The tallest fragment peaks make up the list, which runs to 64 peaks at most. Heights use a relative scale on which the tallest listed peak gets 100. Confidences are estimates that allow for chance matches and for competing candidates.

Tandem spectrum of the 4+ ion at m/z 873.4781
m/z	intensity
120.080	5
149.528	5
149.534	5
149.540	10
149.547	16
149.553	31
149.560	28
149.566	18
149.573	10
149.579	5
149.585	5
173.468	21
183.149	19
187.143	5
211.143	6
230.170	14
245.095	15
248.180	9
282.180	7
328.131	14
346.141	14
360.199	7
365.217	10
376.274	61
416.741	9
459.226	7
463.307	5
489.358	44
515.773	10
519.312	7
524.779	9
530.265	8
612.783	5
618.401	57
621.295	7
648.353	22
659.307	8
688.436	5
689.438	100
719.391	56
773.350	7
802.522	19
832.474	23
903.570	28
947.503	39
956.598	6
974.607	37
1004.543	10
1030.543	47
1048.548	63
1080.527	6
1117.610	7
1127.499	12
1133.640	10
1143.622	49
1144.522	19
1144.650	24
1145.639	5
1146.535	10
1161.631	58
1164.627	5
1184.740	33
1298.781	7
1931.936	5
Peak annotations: y1 +K[+229.1629] = 376.274; y2 +I = 489.358; y3 +E = 618.401; y4 +A = 689.438; y5 +L = 802.522; y6 +T = 903.570; y7 +A = 974.607; y9 +PI = 1184.740; y10 +N = 1298.781; y20++ = 1164.627; b3 +[+229.1629]-AFA = 519.312; b4 +E = 648.353; b5 +A = 719.391; b6 +L = 832.474; b7 +D = 947.503; b8 +T = 1048.548; b9 +I = 1161.631; y7-H2O = 956.598; b8-H2O = 1030.543; b9-H2O = 1143.622; a9 = 1133.640; internal IP-CO = 183.149; internal IP = 211.143; internal PM[+15.9949] = 245.095; internal PIA = 282.180; internal PM[+15.9949]T-H2O = 328.131; internal PM[+15.9949]T = 346.141; internal TIPM[+15.9949] = 459.226; internal PM[+15.9949]TLA = 530.265; internal PM[+15.9949]TLAE = 659.307; Imm-F = 120.080; whole tag = 230.170
Best match: [+229.1629]-AFAEALDTIPM[+15.9949]TLAENSGLNPIATLAEIK[+229.1629] as its M+2 isotope (90%)
PTMs: a TMT 6/10/11-plex tag on the N-terminus, oxidation on M11 and a TMT 6/10/11-plex tag on K29; Matched intensity: 72%; Bond coverage: 16 of 28; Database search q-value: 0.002; From protein: T-complex protein 1 subunit epsilon (CTHT_0044220, G0S918); Species: Chaetomium thermophilum; Precursor neutral mass: 3489.883 Da (M+2 peak); Order taken from the database: A1-A3, P10-L19, P21-I22

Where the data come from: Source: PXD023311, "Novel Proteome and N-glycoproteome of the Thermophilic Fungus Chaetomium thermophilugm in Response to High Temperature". The sample comes from Thermochaetoides thermophila. Experimental condition: strain: CGMCC 3.17990; material: mycelium; medium: CCM medium; time: 3 days growth; temperature: 30, 50 and 55 °C mixed in one TMT set; fraction: 13. The sample was digested using trypsin. Instrument: Q Exactive Plus, HCD.